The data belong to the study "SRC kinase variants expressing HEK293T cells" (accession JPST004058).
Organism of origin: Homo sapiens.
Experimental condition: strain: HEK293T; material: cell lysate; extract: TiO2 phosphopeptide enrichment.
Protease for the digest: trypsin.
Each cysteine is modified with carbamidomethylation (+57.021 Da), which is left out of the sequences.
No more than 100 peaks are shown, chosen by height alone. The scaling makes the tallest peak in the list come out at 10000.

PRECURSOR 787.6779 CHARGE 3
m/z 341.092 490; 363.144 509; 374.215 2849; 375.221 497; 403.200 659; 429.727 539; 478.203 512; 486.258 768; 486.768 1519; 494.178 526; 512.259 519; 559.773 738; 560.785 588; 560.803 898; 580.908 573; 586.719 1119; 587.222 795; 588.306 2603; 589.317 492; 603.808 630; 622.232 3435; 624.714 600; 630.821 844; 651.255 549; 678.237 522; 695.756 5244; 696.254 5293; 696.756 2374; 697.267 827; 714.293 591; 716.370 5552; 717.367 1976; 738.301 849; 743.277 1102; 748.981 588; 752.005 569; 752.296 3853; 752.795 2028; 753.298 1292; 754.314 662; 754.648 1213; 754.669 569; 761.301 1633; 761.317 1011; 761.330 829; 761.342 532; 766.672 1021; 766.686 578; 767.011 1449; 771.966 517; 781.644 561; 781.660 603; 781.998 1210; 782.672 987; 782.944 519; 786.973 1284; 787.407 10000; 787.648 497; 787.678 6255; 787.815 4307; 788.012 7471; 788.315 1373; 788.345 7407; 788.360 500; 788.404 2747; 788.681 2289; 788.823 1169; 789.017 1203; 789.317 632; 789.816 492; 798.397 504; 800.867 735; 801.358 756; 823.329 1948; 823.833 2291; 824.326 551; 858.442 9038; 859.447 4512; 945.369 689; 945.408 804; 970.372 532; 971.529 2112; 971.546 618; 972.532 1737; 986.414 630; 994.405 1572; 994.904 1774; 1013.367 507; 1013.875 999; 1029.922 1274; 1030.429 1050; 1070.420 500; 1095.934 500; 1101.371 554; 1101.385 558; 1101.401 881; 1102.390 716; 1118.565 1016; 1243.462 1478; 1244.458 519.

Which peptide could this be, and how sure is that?
ADRDESSPY(ph)AAM(ox)LAAQDVAQR (very strong, 99%)

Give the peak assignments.
y8 at 858.442 | p^3 isotope at 788.012 | p^3 2nd isotope at 788.345 | p^3 at 787.678 | y6 at 716.370 | b12^2 isotope at 696.254 | b12^2 at 695.756 | y8 isotope at 859.447 | b13^2 at 752.296 | b11^2 at 622.232 | y3 at 374.215 | y5 at 588.306 | b12^2 2nd isotope at 696.756 | b15^2 isotope at 823.833 | p^3 3rd isotope at 788.681 | y9 at 971.529 | b13^2 isotope at 752.795 | y6 isotope at 717.367 | b15^2 at 823.329 | b18^2 isotope at 994.904 | y9 isotope at 972.532 | b7 at 761.301 | b18^2 at 994.405 | b11 at 1243.462 | b13^2 2nd isotope at 753.298 | b19^2 at 1029.922 | p-NH3^3 at 781.998 | b10^2 at 586.719 | b13-H2O^2 at 743.277 | b19^2 isotope at 1030.429 | y10 at 1118.565 | y12^2 at 630.821 | b10^2 isotope at 587.222 | y9^2 at 486.258 | y14^2 at 800.867 | b9 isotope at 1102.390 | internal-AAM(ox)L at 403.200 | p-H2O^3 at 781.660 | b9 at 1101.385 | y8^2 at 429.727 | b11 isotope at 1244.458 | y3 isotope at 375.221 | internal-PY(ph) at 341.092

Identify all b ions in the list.
b7, b9, b10, b11, b12, b13, b15, b18 and b19.